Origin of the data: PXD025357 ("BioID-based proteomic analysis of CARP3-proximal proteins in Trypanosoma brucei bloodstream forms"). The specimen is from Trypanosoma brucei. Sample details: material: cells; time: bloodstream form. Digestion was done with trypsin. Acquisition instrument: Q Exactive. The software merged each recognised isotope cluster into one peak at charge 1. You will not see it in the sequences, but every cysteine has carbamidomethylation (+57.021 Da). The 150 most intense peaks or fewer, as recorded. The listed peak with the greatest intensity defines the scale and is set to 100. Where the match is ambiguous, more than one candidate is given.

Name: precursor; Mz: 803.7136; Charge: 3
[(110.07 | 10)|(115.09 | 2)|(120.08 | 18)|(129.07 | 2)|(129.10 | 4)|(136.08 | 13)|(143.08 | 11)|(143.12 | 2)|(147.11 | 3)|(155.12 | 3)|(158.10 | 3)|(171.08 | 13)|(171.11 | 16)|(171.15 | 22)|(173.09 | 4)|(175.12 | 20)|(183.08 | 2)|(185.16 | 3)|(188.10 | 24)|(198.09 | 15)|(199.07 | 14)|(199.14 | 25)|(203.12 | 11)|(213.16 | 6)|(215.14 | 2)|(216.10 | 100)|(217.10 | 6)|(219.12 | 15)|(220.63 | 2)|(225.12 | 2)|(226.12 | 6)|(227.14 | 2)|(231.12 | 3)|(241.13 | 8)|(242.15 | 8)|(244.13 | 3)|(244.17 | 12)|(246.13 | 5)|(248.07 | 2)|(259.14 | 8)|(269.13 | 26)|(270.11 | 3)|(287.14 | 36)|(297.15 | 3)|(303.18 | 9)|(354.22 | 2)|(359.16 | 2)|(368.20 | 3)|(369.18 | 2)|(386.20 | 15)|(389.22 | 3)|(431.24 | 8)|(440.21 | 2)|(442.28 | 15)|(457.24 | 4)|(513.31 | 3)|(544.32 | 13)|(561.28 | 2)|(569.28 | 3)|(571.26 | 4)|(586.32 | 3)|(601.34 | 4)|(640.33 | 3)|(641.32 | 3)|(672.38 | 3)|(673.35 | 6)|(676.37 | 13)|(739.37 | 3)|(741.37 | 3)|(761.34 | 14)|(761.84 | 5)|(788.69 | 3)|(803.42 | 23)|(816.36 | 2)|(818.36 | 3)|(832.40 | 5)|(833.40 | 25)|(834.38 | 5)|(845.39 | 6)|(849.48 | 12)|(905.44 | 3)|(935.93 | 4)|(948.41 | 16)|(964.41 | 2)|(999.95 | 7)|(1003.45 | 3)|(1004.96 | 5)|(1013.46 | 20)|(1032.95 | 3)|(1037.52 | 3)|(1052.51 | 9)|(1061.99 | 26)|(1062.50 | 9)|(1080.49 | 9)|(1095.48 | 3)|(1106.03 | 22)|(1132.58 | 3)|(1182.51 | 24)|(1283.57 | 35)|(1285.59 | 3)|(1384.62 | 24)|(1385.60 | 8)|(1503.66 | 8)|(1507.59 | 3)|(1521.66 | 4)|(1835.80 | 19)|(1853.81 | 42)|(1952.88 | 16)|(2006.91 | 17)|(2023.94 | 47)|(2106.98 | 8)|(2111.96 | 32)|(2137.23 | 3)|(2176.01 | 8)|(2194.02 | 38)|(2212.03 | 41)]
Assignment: NTAVAVFANHTTSFDCELQQR
Match confidence: 99%
Other contenders: none
Calculated monoisotopic mass: 2408.1179 Da
Error: +0.4 ppm
Bonds covered: 18 of 20
Protein: AP-1 complex subunit gamma (Tb04.5E12.910, Q580A4)
Position in protein: 541-561
Precursor neutral mass: 2408.119 Da
Fragment annotation: 110.07 (imm. H), 120.08 (imm. F), 143.12 (int AV-CO), 171.11 (int AV), 173.09 (int TA), 175.12 (y1), 188.10 (a2), 198.09 (b2-H2O), 199.07 (b2-NH3), 216.10 (b2), 217.10 (b2 M+1), 242.15 (int LQ), 259.14 (a3), 269.13 (b3-H2O), 270.11 (b3-NH3), 287.14 (b3), 303.18 (y2), 368.20 (b4-H2O), 369.18 (b4-NH3), 386.20 (b4), 431.24 (y3), 440.21 (b5-NH3), 457.24 (b5), 544.32 (y4), 673.35 (y5), 761.34 (y12 2+), 816.36 (y6-NH3), 818.36 (y13 2+), 833.40 (y6), 948.41 (y7), 1003.45 (y17-H2O 2+), 1061.99 (y18 2+), 1095.48 (y8), 1182.51 (y9), 1283.57 (y10), 1384.62 (y11), 1503.66 (y12-H2O), 1521.66 (y12), 1835.80 (y15-H2O), 1853.81 (y15), 1952.88 (y16), 2006.91 (y17-NH3), 2023.94 (y17), 2106.98 (b19), 2176.01 (y19-H2O), 2194.02 (y19)